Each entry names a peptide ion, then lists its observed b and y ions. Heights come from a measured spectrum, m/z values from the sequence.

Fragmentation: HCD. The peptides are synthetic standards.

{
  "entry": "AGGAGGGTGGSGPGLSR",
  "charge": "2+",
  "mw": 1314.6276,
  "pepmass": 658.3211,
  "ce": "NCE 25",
  "mass_to_charge": [175.119,186.087,257.124,262.151,314.146,371.167,428.189,529.237,529.309,530.263,565.781,586.331,594.292,622.803,673.363,730.384,787.406,888.453,945.475,1002.496,1054.491,1059.518],
  "h": [11,29,33,41,24,22,14,18,21,40,30,36,57,22,23,32,100,46,55,51,17,72],
  "annotation": ["y_1","b_3","b_4","y_2","b_5","b_6","b_7","b_8","y_5","y_13^2+","y_14^2+","y_6","y_15^2+","y_16^2+","y_7","y_8","y_9","y_10","y_11","y_12","b_15","y_13"]
}

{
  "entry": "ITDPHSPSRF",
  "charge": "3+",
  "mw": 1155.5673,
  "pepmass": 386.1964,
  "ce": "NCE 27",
  "mass_to_charge": [166.086,215.139,253.640,282.642,297.156,322.187,326.158,330.166,365.685,409.219,414.212,471.725,506.272,522.249,564.278,593.304,730.363,827.416],
  "h": [1,3,1,1,1,1,1,2,25,1,100,5,24,30,1,44,9,5],
  "annotation": ["y_1","b_2","y_4^2+","b_5^2+","y_5^2+","y_2","b_6^2+","b_3","y_6^2+","y_3","y_7^2+","y_8^2+","y_4","y_9^2+","b_5","y_5","y_6","y_7"]
}

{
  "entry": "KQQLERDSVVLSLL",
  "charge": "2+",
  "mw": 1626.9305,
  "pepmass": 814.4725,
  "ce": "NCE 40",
  "mass_to_charge": [132.102,245.186,257.161,332.218,385.219,449.741,493.257,498.303,542.791,592.325,627.346,648.867,692.383,783.447,898.474,985.506,1084.575,1130.642,1183.643,1243.726,1296.727,1371.784,1383.759],
  "h": [15,45,19,5,8,18,61,5,100,67,7,9,6,12,19,26,55,4,36,6,10,9,7],
  "annotation": ["y_1","y_2","b_2","y_3","b_3","b_7^2+","b_8^2+","b_4","b_9^2+","b_10^2+","b_5","b_11^2+","b_12^2+","b_6","b_7","b_8","b_9","y_10","b_10","y_11","b_11","y_12","b_12"]
}

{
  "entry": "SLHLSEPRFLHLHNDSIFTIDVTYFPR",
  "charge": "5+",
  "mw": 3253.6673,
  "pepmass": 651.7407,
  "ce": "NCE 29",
  "mass_to_charge": [175.119,201.123,272.172,291.655,338.182,342.179,391.713,419.240,451.266,523.288,538.298,556.293,561.302,582.303,599.645,628.655,659.357,666.350,667.341,683.351,715.373,715.899,749.055,782.420,784.428,786.750,787.398,825.092,841.450,897.446,898.963,920.495,942.479,999.021,1010.531,1072.555,1123.079,1237.135],
  "h": [8,11,19,5,16,10,2,51,8,1,2,3,1,83,9,36,5,30,18,100,26,3,20,24,6,2,3,33,3,40,5,3,7,15,4,8,4,5],
  "annotation": ["y_1","b_2","y_2","y_4^2+","b_3","y_5^2+","y_6^2+","y_3","b_4","b_13^3+","b_5","y_9^2+","b_14^3+","y_4","b_15^3+","b_16^3+","b_11^2+","b_17^3+","b_6","y_5","b_18^3+","b_12^2+","b_19^3+","y_6","b_13^2+","b_20^3+","y_13^2+","b_21^3+","b_14^2+","y_7","b_15^2+","b_8","b_16^2+","b_17^2+","y_8","b_18^2+","b_19^2+","b_21^2+"]
}

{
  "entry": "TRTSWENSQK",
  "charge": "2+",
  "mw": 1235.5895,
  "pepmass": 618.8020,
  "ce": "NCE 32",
  "mass_to_charge": [147.113,275.171,359.204,362.203,476.246,481.720,605.289,632.315,761.358,875.401,962.433,979.448,1090.491],
  "h": [100,14,10,23,16,15,12,35,68,47,52,21,40],
  "annotation": ["y_1","y_2","b_3","y_3","y_4","b_8^2+","y_5","b_5","b_6","b_7","b_8","y_8","b_9"]
}

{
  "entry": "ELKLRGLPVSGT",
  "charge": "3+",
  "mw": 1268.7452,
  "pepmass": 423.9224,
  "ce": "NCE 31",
  "mass_to_charge": [120.066,177.087,243.134,264.119,349.221,405.763,450.269,454.290,484.313,503.824,697.436,810.520,1006.641],
  "h": [100,29,5,3,1,19,2,21,3,5,5,34,3],
  "annotation": ["y_1","y_2","b_2","y_3","b_6^2+","b_7^2+","y_9^2+","b_8^2+","b_4","b_9^2+","b_6","b_7","b_9"]
}